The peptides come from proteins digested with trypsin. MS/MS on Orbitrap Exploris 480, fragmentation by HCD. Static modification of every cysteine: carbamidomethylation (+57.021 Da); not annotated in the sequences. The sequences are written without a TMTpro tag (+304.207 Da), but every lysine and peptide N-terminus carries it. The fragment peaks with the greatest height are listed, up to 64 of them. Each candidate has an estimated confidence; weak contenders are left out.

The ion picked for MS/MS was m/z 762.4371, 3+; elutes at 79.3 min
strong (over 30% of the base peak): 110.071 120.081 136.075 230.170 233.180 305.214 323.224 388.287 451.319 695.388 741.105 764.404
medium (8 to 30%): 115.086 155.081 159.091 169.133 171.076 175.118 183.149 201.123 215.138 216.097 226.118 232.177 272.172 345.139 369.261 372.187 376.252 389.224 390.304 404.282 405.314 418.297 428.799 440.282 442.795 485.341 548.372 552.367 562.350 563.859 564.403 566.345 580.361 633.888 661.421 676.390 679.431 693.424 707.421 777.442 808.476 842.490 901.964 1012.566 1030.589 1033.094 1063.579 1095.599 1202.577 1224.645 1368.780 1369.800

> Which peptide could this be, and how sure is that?
  KFIEM(ox)GFIDEK (confidence 99%)

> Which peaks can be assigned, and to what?
y1 451.319, whole tag 305.214, F immonium 120.081, p-CH4SO 3+ 741.105, y3 695.388, y2 580.361, y2-H2O 562.350, y6 1012.566, y4 808.476, b4 2+ 563.859, b2 2+ 442.795, b1 2+ 369.261, y7-CH4SO 1095.599, y8-CH4SO 1224.645